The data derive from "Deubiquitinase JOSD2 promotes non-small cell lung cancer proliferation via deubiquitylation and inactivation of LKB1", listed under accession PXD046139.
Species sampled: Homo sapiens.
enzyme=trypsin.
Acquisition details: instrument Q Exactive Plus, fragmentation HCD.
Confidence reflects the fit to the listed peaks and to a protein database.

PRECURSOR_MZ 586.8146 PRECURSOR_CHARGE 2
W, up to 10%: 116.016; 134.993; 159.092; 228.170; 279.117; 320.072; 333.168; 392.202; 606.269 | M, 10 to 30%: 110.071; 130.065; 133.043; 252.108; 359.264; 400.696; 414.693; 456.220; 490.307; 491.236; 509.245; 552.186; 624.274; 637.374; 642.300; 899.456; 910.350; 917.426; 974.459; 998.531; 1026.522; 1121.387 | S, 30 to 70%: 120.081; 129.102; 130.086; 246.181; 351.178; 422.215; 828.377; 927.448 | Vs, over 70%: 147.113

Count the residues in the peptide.
Number of residues: 9.

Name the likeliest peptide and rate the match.
#1 RPSDWWVVK | 99%

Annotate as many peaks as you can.
- y1-H2O, 129.102
- y1-NH3, 130.086
- y1, 147.113
- immonium W, 159.092
- y2-H2O, 228.170
- y2, 246.181
- b6++, 414.693
- b4, 456.220
- b5, 642.300
- b6, 828.377
- a7, 899.456
- b7, 927.448
- b8, 1026.522

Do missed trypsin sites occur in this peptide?
None present.

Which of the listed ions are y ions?
y1 and y2.